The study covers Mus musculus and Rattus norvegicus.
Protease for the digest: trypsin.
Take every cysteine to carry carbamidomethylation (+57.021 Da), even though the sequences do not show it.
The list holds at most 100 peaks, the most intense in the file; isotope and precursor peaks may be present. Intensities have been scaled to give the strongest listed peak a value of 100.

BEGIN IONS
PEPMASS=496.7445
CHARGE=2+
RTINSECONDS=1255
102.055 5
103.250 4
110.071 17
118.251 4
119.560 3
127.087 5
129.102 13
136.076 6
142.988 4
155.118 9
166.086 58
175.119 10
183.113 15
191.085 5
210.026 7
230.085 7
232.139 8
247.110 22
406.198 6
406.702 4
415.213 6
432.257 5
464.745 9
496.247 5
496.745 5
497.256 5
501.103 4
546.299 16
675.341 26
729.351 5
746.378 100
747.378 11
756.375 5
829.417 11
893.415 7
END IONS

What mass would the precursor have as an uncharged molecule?
991.474 Da; that is (m/z − 1.00728) times 2.

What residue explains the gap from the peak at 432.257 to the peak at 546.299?
Gap: 114.042 | Match: asparagine (N) | Residue mass: 114.043

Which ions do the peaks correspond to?
y1 +R 175.119, y2 +G 232.139, y4 +SI 432.257, y5 +N 546.299, y6 +E 675.341, y7 +A 746.378, y8 +M[+15.9949] 893.415, b2 +VM[+15.9949] 247.110, y7-NH3 729.351, y8-CH4SO 829.417, b2-CH4SO 183.113, parent-CH4SO++ 464.745, parent++ 496.745, immonium E 102.055, y7 M+1 747.378

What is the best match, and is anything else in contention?
#1 VM[+15.9949]AENSIGR - high, 99%

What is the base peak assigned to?
For m/z 746.378, the assignment is y7: the last 7 residues (AENSIGR), charge 1+.

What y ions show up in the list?
y1, y2, y4, y5, y6, y7 and y8.

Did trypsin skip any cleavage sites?
Missed sites: 0.

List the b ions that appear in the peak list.
b2.